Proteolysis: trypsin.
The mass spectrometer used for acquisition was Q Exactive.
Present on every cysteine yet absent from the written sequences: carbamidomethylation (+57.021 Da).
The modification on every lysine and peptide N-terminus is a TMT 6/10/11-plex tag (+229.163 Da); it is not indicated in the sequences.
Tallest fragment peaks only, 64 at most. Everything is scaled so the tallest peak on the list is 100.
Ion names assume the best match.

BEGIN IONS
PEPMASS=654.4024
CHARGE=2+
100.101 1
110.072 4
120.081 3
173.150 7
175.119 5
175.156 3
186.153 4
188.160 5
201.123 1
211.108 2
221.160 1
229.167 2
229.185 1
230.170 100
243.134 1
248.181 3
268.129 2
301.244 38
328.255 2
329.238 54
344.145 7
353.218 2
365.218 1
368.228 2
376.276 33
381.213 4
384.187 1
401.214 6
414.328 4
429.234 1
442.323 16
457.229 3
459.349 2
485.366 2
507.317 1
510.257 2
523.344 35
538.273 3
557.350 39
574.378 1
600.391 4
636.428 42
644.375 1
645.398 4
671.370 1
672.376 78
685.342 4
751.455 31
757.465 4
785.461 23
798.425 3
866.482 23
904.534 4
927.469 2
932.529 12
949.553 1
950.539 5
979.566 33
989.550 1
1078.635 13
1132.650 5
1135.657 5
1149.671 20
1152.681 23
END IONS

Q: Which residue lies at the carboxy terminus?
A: K = lysine.

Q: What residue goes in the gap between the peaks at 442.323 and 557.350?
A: That is a gap of 115.027, so it matches aspartate (D) (residue mass 115.027).

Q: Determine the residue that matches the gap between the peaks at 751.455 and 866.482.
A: Here the gap is 115.027, a match for aspartate (D) with its residue mass of 115.027.

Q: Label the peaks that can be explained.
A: {"y1 +K": 376.28, "y2 +F": 523.34, "y3 +I": 636.43, "y4 +D": 751.46, "y5 +D": 866.48, "y6 +I": 979.57, "b1 +V": 329.24, "b2 +I": 442.32, "b3 +D": 557.35, "b4 +D": 672.38, "b5 +I": 785.46, "b6 +F": 932.53, "a1": 301.24, "a2": 414.33, "a5": 757.47, "a6": 904.53, "parent-H2O++": 645.40, "int IDD": 344.15, "int IDDI": 457.23, "imm. F": 120.08, "intact tag": 230.17}

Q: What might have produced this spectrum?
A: VIDDIFK
Conf.: 99%

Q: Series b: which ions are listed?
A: b1, b2, b3, b4, b5 and b6.